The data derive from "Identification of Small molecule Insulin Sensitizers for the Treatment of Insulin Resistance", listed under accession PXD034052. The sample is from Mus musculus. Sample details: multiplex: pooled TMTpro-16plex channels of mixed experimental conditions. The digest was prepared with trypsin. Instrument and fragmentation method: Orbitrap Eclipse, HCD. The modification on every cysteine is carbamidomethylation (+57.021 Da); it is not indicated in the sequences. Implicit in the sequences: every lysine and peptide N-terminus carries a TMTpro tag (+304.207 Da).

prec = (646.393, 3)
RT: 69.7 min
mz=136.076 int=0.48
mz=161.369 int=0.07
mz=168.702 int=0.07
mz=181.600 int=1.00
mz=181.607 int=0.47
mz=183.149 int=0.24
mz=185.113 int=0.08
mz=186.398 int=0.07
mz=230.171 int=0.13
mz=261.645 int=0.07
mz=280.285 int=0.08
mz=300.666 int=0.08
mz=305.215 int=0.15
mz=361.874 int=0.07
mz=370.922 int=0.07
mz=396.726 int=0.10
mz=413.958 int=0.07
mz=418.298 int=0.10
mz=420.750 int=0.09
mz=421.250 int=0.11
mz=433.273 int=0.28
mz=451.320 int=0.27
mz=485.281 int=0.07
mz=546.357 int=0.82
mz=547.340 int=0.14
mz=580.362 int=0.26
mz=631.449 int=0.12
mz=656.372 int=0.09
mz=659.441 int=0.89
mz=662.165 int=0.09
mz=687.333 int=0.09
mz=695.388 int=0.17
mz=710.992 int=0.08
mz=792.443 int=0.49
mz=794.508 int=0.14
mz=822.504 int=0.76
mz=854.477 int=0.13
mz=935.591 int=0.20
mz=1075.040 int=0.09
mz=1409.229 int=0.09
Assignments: y_1 +K 451.32, y_2 +E 580.36, y_3 +D 695.39, y_4 +P 792.44, y_4^2 396.73, b_1 +Q 433.27, b_2 +L 546.36, b_3 +I 659.44, b_4 +Y 822.50, b_5 +I 935.59, a_3 631.45, a_4 794.51, imm. Y 136.08, intact tag 305.22
Putative peptide: QLIYIPLPDEK
How sure: confident
Chemical formula: C79[13C]14H151N15[15N]4O24
Calculated mass: 1936.1530 Da
Explained intensity: 58%
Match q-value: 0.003
Observed mass: 1936.157 Da
Peptide ends: one end was not made by the enzyme
Order not shown by the fragments: P6-L7